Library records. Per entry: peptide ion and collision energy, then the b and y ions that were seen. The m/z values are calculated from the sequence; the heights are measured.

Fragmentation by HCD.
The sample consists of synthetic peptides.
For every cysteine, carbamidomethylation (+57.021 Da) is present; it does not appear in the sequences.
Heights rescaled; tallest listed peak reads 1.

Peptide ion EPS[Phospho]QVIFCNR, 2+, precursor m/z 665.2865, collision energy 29
175.119(0.04) "y1"
227.103(0.01) "b2"
289.162(0.08) "y2"
449.193(0.29) "y3"
596.261(1.00) "y4"
600.765(0.03) "y9++"
709.345(1.00) "y5"
734.312(0.01) "b6"
808.413(0.26) "y6"
936.472(0.05) "y7"
1103.470(0.02) "y8"

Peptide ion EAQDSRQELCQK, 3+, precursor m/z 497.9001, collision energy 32
147.113(0.29) "y1"
201.087(0.03) "b2"
275.171(0.11) "y2"
435.202(0.32) "y3"
481.248(0.16) "y7++"
524.764(0.85) "y8++"
531.205(0.08) "b5"
548.286(0.23) "y4"
582.277(1.00) "y9++"
646.307(0.46) "y10++"
677.329(0.07) "y5"
681.825(0.11) "y11++"
805.387(0.03) "y6"

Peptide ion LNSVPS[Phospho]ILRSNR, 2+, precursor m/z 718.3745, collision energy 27
175.119(0.16) "y1"
228.134(0.11) "b2"
289.162(0.03) "y2"
315.166(0.22) "b3"
376.194(0.14) "y3"
414.235(0.09) "b4"
511.761(1.00) "y8++"
532.295(0.09) "y4"
561.295(0.04) "y9++"
604.811(0.30) "y10++"
645.379(0.09) "y5"
661.832(0.08) "y11++"
758.463(0.09) "y6"
1022.514(0.48) "y8"
1060.555(0.06) "b9"
1147.587(0.08) "b10"
1261.630(0.08) "b11"

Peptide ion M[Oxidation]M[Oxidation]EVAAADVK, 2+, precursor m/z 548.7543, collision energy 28
147.113(0.30) "y1"
246.181(0.99) "y2"
295.078(0.61) "b2"
361.208(0.16) "y3"
424.121(0.33) "b3"
432.245(0.18) "y4"
475.237(0.09) "y9++"
503.282(0.34) "y5"
523.189(0.36) "b4"
574.320(0.99) "y6"
594.226(0.18) "b5"
665.263(0.14) "b6"
673.388(0.95) "y7"
736.300(0.07) "b7"
802.430(1.00) "y8"
851.327(0.31) "b8"
949.466(0.16) "y9"

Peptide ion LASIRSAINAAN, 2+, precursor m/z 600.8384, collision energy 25
133.061(0.61) "y1"
185.128(0.13) "b2"
204.098(0.35) "y2"
272.160(0.03) "b3"
275.135(0.09) "y3"
389.178(0.11) "y4"
463.775(0.47) "b9++"
499.293(1.00) "b10++"
502.262(0.03) "y5"
508.778(0.02) "y10++"
534.812(0.26) "b11++"
541.346(0.05) "b5"
544.296(0.01) "y11++"
628.378(0.02) "b6"
699.415(0.09) "b7"
812.499(0.24) "b8"
816.432(0.03) "y8"
926.542(0.15) "b9"
929.516(0.01) "y9"
997.579(0.30) "b10"
1016.548(0.07) "y10"
1068.616(0.35) "b11"